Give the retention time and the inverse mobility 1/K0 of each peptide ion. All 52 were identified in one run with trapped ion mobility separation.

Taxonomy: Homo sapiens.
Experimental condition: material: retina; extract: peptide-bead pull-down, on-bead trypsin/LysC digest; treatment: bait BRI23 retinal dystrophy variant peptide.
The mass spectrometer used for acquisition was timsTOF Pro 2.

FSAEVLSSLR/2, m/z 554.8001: 31.7 min, 1/K0 0.860
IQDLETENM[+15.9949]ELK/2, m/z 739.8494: 22.8 min, 1/K0 1.024
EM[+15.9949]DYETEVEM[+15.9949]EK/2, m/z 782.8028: 21.6 min, 1/K0 1.031
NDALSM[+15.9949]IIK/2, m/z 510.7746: 32.2 min, 1/K0 0.847
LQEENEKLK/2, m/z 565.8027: 6.8 min, 1/K0 0.886
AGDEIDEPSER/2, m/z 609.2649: 9.4 min, 1/K0 0.857
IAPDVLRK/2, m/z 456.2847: 12.3 min, 1/K0 0.819
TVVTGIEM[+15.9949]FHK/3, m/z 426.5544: 20.1 min, 1/K0 0.774
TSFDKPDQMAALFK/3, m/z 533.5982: 32.1 min, 1/K0 0.809
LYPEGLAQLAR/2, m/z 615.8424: 31.9 min, 1/K0 0.935
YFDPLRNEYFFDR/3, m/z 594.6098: 36.4 min, 1/K0 0.815
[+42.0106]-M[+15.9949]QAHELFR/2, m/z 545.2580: 19.4 min, 1/K0 0.901
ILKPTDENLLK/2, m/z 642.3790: 20.1 min, 1/K0 0.974
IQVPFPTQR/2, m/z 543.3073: 27.2 min, 1/K0 0.866
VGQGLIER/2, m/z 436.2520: 13.3 min, 1/K0 0.787
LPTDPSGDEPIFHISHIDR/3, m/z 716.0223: 30.6 min, 1/K0 0.966
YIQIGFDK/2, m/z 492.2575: 25.8 min, 1/K0 0.819
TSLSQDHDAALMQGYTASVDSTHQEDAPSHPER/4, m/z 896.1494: 22.3 min, 1/K0 1.086
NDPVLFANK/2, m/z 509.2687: 20.2 min, 1/K0 0.842
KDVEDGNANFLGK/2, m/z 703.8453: 14.9 min, 1/K0 0.983
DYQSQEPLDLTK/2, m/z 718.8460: 22.1 min, 1/K0 0.993
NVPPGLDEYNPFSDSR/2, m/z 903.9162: 33.8 min, 1/K0 1.118
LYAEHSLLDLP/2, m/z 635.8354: 36.2 min, 1/K0 0.953
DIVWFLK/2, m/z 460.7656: 41.4 min, 1/K0 0.787
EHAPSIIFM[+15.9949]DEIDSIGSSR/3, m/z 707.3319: 39.3 min, 1/K0 0.899
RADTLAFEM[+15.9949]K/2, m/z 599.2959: 20.5 min, 1/K0 0.935
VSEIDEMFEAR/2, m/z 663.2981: 31.8 min, 1/K0 0.954
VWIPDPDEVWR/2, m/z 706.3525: 38.3 min, 1/K0 0.971
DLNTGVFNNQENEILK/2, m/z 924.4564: 32.3 min, 1/K0 1.122
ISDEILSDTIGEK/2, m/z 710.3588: 29.2 min, 1/K0 0.997
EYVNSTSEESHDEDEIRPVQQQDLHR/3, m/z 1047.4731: 15.4 min, 1/K0 1.110
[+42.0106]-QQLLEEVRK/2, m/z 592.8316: 24.7 min, 1/K0 0.933
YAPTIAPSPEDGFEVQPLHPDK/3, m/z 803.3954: 31.5 min, 1/K0 1.017
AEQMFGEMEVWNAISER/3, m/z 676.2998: 41.6 min, 1/K0 0.920
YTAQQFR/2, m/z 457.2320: 11.2 min, 1/K0 0.793
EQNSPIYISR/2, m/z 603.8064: 17.3 min, 1/K0 0.917
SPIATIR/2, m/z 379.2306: 13.1 min, 1/K0 0.755
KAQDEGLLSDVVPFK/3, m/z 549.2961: 34.8 min, 1/K0 0.802
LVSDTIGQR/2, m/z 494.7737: 11.6 min, 1/K0 0.821
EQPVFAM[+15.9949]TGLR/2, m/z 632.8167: 32.2 min, 1/K0 0.920
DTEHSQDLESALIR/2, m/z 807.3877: 24.7 min, 1/K0 1.064
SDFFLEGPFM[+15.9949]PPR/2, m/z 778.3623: 39.2 min, 1/K0 1.019
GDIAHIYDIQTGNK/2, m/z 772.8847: 22.1 min, 1/K0 1.027
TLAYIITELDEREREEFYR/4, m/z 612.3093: 40.3 min, 1/K0 0.865
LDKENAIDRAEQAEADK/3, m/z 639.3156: 15.1 min, 1/K0 0.876
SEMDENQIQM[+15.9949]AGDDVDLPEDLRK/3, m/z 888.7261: 31.3 min, 1/K0 0.991
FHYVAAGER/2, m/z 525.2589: 10.6 min, 1/K0 0.855
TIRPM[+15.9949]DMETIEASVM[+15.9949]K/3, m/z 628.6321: 35.2 min, 1/K0 0.894
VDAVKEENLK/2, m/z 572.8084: 8.8 min, 1/K0 0.913
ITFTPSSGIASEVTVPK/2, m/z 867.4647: 32.5 min, 1/K0 1.127
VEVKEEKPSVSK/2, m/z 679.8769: 6.9 min, 1/K0 0.952
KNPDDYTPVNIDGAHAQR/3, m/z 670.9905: 15.3 min, 1/K0 0.944